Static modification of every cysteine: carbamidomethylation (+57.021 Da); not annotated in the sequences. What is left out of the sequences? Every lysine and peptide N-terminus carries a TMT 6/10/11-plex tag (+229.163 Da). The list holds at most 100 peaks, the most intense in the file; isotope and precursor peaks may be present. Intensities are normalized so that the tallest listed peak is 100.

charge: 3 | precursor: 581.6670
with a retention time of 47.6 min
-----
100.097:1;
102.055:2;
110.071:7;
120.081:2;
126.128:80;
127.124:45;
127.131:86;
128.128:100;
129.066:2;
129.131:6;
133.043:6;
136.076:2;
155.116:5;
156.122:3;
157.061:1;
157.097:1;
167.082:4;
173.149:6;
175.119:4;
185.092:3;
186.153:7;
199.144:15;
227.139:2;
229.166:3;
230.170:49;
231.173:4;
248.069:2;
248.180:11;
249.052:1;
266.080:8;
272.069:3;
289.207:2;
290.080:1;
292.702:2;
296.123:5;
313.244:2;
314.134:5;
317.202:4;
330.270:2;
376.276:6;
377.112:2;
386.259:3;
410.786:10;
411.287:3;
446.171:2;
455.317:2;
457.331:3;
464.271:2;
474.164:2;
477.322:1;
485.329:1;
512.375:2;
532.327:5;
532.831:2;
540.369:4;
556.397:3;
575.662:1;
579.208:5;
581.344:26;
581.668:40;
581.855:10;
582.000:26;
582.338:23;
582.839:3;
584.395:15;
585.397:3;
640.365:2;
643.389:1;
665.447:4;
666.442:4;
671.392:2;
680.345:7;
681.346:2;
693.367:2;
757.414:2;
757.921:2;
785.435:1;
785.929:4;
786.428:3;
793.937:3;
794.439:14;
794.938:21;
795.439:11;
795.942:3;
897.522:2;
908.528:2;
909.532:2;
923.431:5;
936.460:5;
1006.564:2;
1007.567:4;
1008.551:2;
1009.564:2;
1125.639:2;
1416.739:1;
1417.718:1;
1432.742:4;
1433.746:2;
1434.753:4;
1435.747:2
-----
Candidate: SFTDQDSKK [moderate]
Neutral mass: 1741.979 Da
Assigned peaks:
  376.276 y1
  410.786 y3++
  532.327 y5++
  640.365 y7++
  317.202 b1
  464.271 b2
  680.345 b4
  923.431 b6
  289.207 a1
  575.662 precursor-H2O+++
  581.668 precursor+++
  120.081 F immonium
  230.170 intact tag
  126.128 tag reporter
  127.124 tag reporter
  127.131 tag reporter
  128.128 tag reporter
  129.131 tag reporter
  231.173 intact tag isotope
  411.287 y3++ isotope
  532.831 y5++ isotope
  582.000 precursor+++ isotope
  582.338 precursor+++ 2nd isotope
  681.346 b4 isotope

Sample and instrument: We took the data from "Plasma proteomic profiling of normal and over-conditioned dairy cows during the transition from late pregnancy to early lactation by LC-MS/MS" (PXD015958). Organism(s): Bos taurus. Sample conditions: strain: Holstein; material: blood plasma. Digested with trypsin. Source instrument: Q Exactive Plus.